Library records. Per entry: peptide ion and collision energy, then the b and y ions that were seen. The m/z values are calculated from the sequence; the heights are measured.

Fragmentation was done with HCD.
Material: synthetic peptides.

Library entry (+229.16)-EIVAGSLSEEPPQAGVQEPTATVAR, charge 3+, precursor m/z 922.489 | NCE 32
175.1190 11 y1
246.1561 6 y2
345.2245 6 y3
359.2128 6 b1
446.2722 6 y4
472.2969 14 b2
571.3653 23 b3
642.4024 17 b4
699.4238 9 b5
712.8782 11 y14^2+
715.4097 34 y7
761.4046 100 y15^2+
786.4559 20 b6
844.4523 14 y8
899.5400 17 b7
972.5109 20 y9
986.5720 9 b8
1115.6146 14 b9
1128.6007 23 y11
1199.6378 9 y12
1244.6571 43 b10
1327.6964 3 y13
1424.7493 6 y14
1521.8020 9 y15

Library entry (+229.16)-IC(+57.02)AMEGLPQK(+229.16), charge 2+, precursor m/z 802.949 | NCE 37
343.2543 25 b1
376.2757 43 y1
503.2849 21 b2
504.3343 2 y2
574.3220 22 b3
601.3871 100 y3
705.3625 15 b4
714.4711 5 y4
771.4926 17 y5
834.4051 21 b5
891.4266 46 b6
900.5352 7 y6
1004.5106 29 b7
1031.5757 5 y7
1102.6128 4 y8
1229.6219 4 b9
1262.6434 8 y9

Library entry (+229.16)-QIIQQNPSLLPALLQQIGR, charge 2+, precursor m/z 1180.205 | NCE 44
175.1190 7 y1
232.1404 4 y2
345.2245 4 y3
358.2288 100 b1
471.3128 55 b2
473.2831 4 y4
584.3969 26 b3
601.3416 2 y5
712.4555 18 b4
714.4257 5 y6
827.5098 2 y7
840.5141 9 b5
898.5469 1 y8
954.5570 9 b6
995.5997 18 y9
1108.6837 5 y10
1138.6418 2 b8
1221.7678 3 y11
1308.7998 3 y12
1405.8525 16 y13
1519.8955 5 y14
1647.9541 2 y15
1776.0127 1 y16
1889.0967 2 y17

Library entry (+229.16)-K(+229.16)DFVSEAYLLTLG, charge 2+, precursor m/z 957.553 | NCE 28
290.1711 3 y3
403.2551 2 y4
582.8369 4 b6^2+
618.3555 14 b7^2+
699.8871 52 b8^2+
702.4550 3 b2
756.4291 100 b9^2+
812.9712 68 b10^2+
863.4950 41 b11^2+
920.0370 3 b12^2+
1164.6665 1 b6
1235.7036 2 b7
1398.7670 2 b8
1511.8510 2 b9
1624.9351 1 b10

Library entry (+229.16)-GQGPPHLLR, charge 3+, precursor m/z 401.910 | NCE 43
175.1190 34 y1
269.6766 4 y4^2+
287.1917 19 b1
288.2030 10 y2
318.2030 1 y5^2+
401.2871 15 y3
415.2502 52 b2
472.2717 100 b3
538.3460 12 y4
635.3987 16 y5

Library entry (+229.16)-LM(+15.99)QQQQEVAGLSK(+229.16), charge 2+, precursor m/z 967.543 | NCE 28
343.2543 54 b1
376.2757 72 y1
463.3078 100 y2
490.2897 20 b2
576.3918 17 y3
618.3483 27 b3
633.4133 84 y4
704.4504 88 y5
746.4068 28 b4
796.4192 12 y12^2+
803.5188 48 y6
874.4654 28 b5
932.5614 28 y7
1002.5240 14 b6
1060.6200 33 y8
1131.5665 27 b7
1188.6786 26 y9
1230.6350 37 b8
1301.6721 33 b9
1316.7372 16 y10
1358.6936 16 b10
1444.7958 20 y11
1471.7776 20 b11